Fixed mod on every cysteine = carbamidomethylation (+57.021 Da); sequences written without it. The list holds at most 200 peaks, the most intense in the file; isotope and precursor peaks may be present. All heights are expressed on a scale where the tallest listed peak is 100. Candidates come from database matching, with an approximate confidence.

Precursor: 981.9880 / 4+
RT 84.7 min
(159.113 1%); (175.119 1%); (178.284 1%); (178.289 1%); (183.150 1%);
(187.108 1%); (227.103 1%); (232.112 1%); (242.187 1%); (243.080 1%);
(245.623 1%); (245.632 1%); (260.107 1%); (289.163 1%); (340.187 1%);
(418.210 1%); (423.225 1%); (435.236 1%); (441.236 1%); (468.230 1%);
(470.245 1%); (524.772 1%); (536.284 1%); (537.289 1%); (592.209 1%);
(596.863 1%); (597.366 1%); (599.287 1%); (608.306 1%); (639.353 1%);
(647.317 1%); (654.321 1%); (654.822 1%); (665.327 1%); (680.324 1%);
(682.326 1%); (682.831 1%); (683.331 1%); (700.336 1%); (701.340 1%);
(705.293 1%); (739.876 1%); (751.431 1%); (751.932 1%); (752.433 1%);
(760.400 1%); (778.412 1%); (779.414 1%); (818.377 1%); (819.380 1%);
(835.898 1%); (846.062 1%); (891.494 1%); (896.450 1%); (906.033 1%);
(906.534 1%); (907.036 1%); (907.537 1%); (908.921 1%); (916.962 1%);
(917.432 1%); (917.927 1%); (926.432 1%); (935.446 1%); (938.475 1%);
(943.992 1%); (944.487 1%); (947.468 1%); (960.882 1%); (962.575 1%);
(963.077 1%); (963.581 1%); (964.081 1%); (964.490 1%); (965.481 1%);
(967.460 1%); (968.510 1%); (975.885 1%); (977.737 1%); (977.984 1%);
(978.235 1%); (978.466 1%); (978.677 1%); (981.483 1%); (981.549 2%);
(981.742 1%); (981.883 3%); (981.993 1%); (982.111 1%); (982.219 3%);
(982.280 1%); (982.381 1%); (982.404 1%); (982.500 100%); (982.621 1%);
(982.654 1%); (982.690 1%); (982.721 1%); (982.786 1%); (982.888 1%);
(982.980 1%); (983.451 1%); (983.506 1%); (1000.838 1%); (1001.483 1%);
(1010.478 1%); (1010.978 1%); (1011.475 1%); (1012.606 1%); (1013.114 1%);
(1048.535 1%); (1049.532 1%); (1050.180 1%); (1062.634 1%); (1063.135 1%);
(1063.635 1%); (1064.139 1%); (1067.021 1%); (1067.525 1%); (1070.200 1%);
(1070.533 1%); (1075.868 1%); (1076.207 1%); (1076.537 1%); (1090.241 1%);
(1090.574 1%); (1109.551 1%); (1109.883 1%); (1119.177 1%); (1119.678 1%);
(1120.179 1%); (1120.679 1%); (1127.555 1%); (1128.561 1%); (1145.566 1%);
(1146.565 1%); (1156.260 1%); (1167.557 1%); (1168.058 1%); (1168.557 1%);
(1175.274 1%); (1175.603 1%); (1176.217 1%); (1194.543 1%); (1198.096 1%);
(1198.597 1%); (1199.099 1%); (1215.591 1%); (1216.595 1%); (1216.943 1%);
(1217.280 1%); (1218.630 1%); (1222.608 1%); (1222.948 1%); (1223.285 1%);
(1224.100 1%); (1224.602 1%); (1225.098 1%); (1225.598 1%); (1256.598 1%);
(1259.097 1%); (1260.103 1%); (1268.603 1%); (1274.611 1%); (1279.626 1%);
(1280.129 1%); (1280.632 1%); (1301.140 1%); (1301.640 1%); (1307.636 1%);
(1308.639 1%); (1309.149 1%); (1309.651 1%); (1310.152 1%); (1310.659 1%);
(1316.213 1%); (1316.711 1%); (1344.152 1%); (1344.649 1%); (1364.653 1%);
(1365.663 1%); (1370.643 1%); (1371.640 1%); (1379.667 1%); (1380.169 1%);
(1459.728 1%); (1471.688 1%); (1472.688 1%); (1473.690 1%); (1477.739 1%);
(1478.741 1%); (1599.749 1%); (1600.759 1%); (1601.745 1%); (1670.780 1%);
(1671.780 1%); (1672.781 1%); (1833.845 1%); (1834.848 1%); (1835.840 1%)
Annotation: [(175.12, "y1+"), (232.11, "a2+"), (260.11, "b2+"), (340.19, "int. PIE"), (418.21, "y3-NH3+"), (435.24, "y3+"), (441.24, "int. PIET"), (470.25, "b4+"), (536.28, "y4+"), (537.29, "y4+ M+1"), (599.29, "b5+"), (608.31, "int. PEGPNI"), (647.32, "y5-H2O+"), (665.33, "y5+"), (682.33, "b6-H2O+"), (683.33, "b6-H2O+ M+1"), (700.34, "b6+"), (701.34, "b6+ M+1"), (760.40, "y6-H2O+"), (778.41, "y6+"), (779.41, "y6+ M+1"), (908.92, "y15-H2O++"), (917.93, "y15++"), (926.43, "b8+"), (964.49, "y8-H2O+"), (965.48, "y8-NH3+"), (967.46, "y16++"), (1010.98, "y17++"), (1011.48, "y17++ M+1"), (1127.56, "y9-H2O+"), (1128.56, "y9-H2O+ M+1"), (1145.57, "y9+"), (1146.57, "y9+ M+1"), (1194.54, "b11+"), (1215.59, "y21-H2O++"), (1256.60, "y10-H2O+"), (1274.61, "y10+"), (1301.14, "y23-NH3++"), (1301.64, "y23-NH3++ M+1"), (1307.64, "b12+"), (1308.64, "b12+ M+1"), (1309.65, "y23++"), (1310.15, "y23++ M+1"), (1310.66, "y23++ M+2"), (1364.65, "b13+"), (1365.66, "b13+ M+1"), (1459.73, "b14-H2O+"), (1477.74, "b14+"), (1478.74, "b14+ M+1"), (1834.85, "y15+"), (1835.84, "y15+ M+1")]
Best match: VCPIETPEGPNIGLINSLSVYAQTN(-nh3)EYGFLETPYR
Probability: 0.60
Runners-up: VCPIETPEGPNIGLINSLSVYAQ(-nh3)TNEYGFLETPYR (0.10)
The site of the modification is ambiguous.

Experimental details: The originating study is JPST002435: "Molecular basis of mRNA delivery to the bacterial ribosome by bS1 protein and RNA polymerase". Derived from Escherichia coli. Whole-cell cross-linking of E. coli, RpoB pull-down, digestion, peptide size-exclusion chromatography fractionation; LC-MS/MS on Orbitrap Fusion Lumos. Recorded for this sample: fraction: peptide SEC fraction 5. The sample was digested using trypsin. Instrument = Orbitrap Fusion Lumos; fragmentation = HCD.